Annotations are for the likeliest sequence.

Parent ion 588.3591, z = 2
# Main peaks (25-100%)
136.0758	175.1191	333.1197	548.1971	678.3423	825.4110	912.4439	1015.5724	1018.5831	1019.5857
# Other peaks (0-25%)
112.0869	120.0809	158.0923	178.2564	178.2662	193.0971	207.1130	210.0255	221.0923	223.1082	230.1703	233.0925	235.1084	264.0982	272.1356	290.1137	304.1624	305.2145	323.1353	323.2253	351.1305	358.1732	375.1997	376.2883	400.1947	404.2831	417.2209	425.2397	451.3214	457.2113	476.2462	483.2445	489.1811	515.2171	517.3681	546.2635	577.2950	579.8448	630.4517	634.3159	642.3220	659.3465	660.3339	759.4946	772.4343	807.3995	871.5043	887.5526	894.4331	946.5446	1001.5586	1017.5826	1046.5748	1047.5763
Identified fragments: 175.1191: y1, 517.3681: b2, 417.2209: y3, 404.2831: b1, 759.4946: b4, 630.4517: b3, 772.4343: y6, 305.2145: intact tag, 376.2883: a1, 272.1356: y2-17, 579.8448: parent-17(2+), 158.0923: y1-17, 659.3465: y5, 546.2635: y4, 642.3220: y5-17, 887.5526: b5, 400.1947: y3-17, 112.0869: imm. R-17
Shortlist:
  [TMTpro]-VLIEQNR, 50%
  [TMTpro]-VLLEQNR, 50%

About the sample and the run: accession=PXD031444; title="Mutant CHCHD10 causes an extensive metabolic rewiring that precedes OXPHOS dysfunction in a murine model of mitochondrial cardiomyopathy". The sample originates from Mus musculus. Experimental condition: material: heart. The proteins underwent trypsin digestion. Instrument: Orbitrap Fusion Lumos; fragmentation: HCD.